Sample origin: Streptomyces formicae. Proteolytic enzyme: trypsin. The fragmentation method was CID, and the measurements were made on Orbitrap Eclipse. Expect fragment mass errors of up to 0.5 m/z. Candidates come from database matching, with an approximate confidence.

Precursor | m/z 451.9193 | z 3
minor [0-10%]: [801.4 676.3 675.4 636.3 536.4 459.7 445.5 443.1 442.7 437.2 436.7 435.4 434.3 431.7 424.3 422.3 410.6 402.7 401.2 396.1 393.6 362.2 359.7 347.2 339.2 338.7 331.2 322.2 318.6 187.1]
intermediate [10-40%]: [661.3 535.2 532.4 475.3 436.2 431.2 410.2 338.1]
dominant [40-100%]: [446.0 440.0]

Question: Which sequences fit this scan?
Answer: [+304.2071]-GIGEGTVNFR
How sure: almost certain, 99%

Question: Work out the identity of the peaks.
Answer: [(318.6, "y5^2"), (322.2, "y2"), (338.1, "y6-H2O^2"), (347.2, "y6^2"), (359.7, "b5^2"), (362.2, "b1"), (401.2, "b6-H2O^2"), (410.2, "b6^2"), (431.2, "y8-H2O^2"), (436.2, "y3"), (440.0, "y8^2"), (446.0, "prec-H2O^3"), (459.7, "b7^2"), (475.3, "b2"), (532.4, "b3"), (535.2, "y4"), (536.4, "y4 isotope"), (636.3, "y5"), (661.3, "b4"), (675.4, "y6-H2O"), (801.4, "b6-H2O")]

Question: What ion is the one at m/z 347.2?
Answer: The annotation at m/z 347.2 is y6^2, which stands for the last 6 residues (GTVNFR), charge 2+.

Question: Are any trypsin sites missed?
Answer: The peptide contains none.

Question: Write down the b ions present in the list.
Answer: b1, b2, b3, b4, b5, b6 and b7.